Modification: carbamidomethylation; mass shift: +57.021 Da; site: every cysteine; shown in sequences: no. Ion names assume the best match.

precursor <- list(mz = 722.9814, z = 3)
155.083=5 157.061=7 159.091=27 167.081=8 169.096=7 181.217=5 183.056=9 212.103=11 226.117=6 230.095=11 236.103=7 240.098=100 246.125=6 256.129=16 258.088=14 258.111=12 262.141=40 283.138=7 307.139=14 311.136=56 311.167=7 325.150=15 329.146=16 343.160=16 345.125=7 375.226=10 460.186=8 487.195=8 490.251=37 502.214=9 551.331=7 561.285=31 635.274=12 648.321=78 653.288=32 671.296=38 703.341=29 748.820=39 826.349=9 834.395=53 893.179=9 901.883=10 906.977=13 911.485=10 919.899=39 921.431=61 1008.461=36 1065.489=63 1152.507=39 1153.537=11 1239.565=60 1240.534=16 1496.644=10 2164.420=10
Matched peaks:
  240.098 b2-H2O
  648.321 y6
  1065.489 y10
  921.431 y8
  1239.565 y12
  311.136 b3-H2O
  834.395 y7
  262.141 y2
  748.820 y14 2+
  1152.507 y11
  919.899 y18 2+
  671.296 b7
  490.251 y4
  1008.461 y9
  653.288 b7-H2O
  561.285 y5
  159.091 immonium W
  343.160 internal-PGTS
  256.129 internal-PGT
  329.146 b3
  258.111 b2
  1496.644 y14
  375.226 y3
  460.186 internal-WSAD
  345.125 internal-SPC
  169.096 internal-AP
  226.117 internal-APG
  155.083 internal-PG
Top hit: EQAPGTSPCSSGSSWSADLDK, 99%
Formula: C88H135N25O37S; Calculated monoisotopic mass: 2165.9171 Da; Error: +2.4 ppm; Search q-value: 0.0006; Protein match: Tumor necrosis factor receptor superfamily member 12A (Tnfrsf12a, Q9CR75); Protein positions: 28-48; Taxon: Mus musculus; Observed mass: 2165.922 Da; Peptide ends: one end was not made by the enzyme; Order not shown by the fragments: E1-Q2, P4-S7, P8-C9, D20-K21

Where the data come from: The material is from Mus musculus. Conditions of this sample: strain: LLCsr; tumor type: lung cancer; extract: membrane-enriched fraction. Proteins were subjected to digestion with trypsin. Spectra were acquired by HCD fragmentation; the instrument was Q Exactive.